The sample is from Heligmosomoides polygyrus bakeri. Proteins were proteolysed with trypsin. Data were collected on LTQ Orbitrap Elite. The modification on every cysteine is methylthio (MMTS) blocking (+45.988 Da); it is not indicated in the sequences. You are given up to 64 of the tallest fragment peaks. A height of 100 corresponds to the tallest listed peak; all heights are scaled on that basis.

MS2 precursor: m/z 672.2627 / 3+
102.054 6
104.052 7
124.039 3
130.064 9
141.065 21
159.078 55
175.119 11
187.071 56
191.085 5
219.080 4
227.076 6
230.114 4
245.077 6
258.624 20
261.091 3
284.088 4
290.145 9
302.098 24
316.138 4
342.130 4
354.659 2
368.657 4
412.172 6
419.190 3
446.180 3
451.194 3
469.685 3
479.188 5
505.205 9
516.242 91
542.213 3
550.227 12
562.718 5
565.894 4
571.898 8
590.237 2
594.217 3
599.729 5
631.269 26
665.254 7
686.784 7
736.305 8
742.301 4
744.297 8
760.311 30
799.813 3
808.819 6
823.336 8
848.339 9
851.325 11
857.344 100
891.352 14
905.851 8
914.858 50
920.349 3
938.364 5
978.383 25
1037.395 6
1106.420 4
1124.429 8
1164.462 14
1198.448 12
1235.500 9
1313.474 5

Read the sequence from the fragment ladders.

The precursor m/z of 672.2627 at charge 3+ translates to a neutral mass of 2013.766 Da.

Reading the y ions from the C-terminus, with water plus a proton (19.018) as the start:
y1 175.119: +156.101 = R
y2 290.145: +115.026 = D
y3 419.190: +129.045 = E
y4 516.242: +97.052 = P
y5 631.269: +115.027 = D
y6 760.311: +129.042 = E
y7 891.352: +131.041 = M
y8 978.383: +87.031 = S
y9 1164.462: +186.079 = W
y10 1235.500: +71.038 = A
Delta (MH+ - last y): 779.27 = unidentified residues

Reading the b ions from the N-terminus, with a proton (1.007) as the start:
b? 187.071: +186.064 = a gap that may be W, or A + D, or E + G (this step gives no order)
b? 302.098: +115.027 = D
b? 851.325: +549.227 = unidentified residues
b? 1037.395: +186.070 = W
b? 1124.429: +87.034 = S

From b 302.098, y 1235.500 and the neutral mass: 478.18 = unidentified residues

From these steps alone: <gap 186.064>D<gap 478.18>AWSMEDPEDR.

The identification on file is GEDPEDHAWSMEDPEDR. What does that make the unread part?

186.064 = GE (calculated 186.064)
478.18 = PEDH (calculated 478.181)
Calculated mass 2013.765 Da; observed 2013.766 Da.

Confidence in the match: 99%
Fragment ions:
- 857.344: y14^2+
- 516.242: y4
- 187.071: b2
- 159.078: a2
- 914.858: y15^2+
- 760.311: y6
- 631.269: y5
- 978.383: y8
- 302.098: b3
- 258.624: y4^2+
- 891.352: y7
- 1164.462: y9
- 550.227: PEDHA internal
- 851.325: b8
- 175.119: y1
- 848.339: y14-18^2+
- 290.145: y2
- 1235.500: y10
- 571.898: y14^3+
- 1124.429: b10
- 905.851: y15-18^2+
- 736.305: PEDHAW internal
- 744.297: y12^2+
- 104.052: immonium M
- 686.784: y11^2+
- 102.054: immonium E
- 808.819: y13^2+
- 1037.395: b9
- 245.077: ED internal
- 479.188: PEDH internal
- 191.085: SM-28 internal
- 562.718: b10^2+
- 284.088: b3-18
- 1106.420: b10-18
- 219.080: SM internal
- 742.301: y6-18
- 342.130: EDP internal
- 316.138: y5^2+
- 446.180: y7^2+
- 419.190: y3
- 799.813: y13-18^2+
- 261.091: ME internal